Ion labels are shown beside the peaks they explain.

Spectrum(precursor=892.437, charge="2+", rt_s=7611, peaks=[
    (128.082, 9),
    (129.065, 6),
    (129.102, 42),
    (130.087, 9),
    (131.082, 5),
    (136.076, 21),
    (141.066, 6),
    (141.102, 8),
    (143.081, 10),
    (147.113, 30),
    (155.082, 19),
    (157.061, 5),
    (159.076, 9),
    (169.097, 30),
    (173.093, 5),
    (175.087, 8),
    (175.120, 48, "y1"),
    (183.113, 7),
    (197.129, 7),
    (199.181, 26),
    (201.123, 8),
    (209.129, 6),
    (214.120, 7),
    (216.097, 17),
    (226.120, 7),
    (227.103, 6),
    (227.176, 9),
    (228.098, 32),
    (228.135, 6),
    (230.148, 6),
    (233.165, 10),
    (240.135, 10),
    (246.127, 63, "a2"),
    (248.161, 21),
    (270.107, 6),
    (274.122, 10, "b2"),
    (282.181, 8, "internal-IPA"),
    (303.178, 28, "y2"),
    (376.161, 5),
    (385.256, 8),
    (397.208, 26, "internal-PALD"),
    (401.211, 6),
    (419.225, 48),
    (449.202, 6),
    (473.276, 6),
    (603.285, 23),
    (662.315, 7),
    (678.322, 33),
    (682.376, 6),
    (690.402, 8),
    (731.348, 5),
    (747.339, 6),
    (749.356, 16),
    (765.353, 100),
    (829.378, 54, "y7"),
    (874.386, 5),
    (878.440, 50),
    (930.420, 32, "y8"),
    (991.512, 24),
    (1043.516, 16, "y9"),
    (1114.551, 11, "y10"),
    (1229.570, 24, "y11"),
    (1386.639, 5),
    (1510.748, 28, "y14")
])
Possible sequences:
* C(cam)IPALDALTPANEDQR, 0.99
Modified residues: carbamidomethylation on C1
Calculated mass: 1782.8570 Da
Matched intensity: 31%
Bonds covered: 8 of 15
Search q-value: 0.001
Taxon: Taeniopygia guttata
Order not fixed by the main ion series: C1-I2, P3-L5, P10-D14

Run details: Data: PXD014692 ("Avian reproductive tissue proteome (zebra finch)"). The sample was taken from Taeniopygia guttata. Peptides were produced with trypsin as the protease. Acquisition: HCD on Q Exactive.